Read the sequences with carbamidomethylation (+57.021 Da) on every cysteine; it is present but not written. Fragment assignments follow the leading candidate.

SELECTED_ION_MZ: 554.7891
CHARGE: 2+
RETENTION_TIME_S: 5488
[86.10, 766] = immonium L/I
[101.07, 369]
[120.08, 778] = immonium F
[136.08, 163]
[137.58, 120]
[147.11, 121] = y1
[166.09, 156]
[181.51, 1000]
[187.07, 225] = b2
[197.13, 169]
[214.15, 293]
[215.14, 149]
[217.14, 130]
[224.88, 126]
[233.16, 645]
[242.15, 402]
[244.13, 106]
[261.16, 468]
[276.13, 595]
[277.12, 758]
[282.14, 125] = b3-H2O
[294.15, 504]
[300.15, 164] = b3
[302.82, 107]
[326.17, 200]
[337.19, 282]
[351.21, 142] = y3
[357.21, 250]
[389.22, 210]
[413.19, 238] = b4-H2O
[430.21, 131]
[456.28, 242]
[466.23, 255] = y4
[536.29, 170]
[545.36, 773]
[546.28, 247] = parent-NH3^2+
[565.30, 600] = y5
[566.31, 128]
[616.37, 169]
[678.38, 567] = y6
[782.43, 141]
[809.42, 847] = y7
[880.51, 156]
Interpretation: EGIMLVDGFK
Chance of being right: 99%
Alternatives: none close
Modified residues: none
Theoretical neutral mass: 1107.5634 Da
Precursor mass error: +0.2 ppm
Share of listed intensity explained: 36%
Backbone bonds with an ion: 7 of 9
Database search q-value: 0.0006
Protein match: Leucine--tRNA ligase, cytoplasmic (LARS1, Q9P2J5)
Species: Homo sapiens
Precursor neutral mass: 1107.564 Da
Peptide ends: one end was not made by the enzyme
Residues whose order the peaks leave open: E1-G2, G8-F9

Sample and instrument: The origin of the sample is Homo sapiens. Conditions of this sample: strain: HEK293T; material: cells; genotype: overexpression of FLAG-tagged LARS; extract: anti-FLAG affinity purification, in-gel digest of LARS band. Digest: trypsin. Data were collected on Orbitrap Eclipse.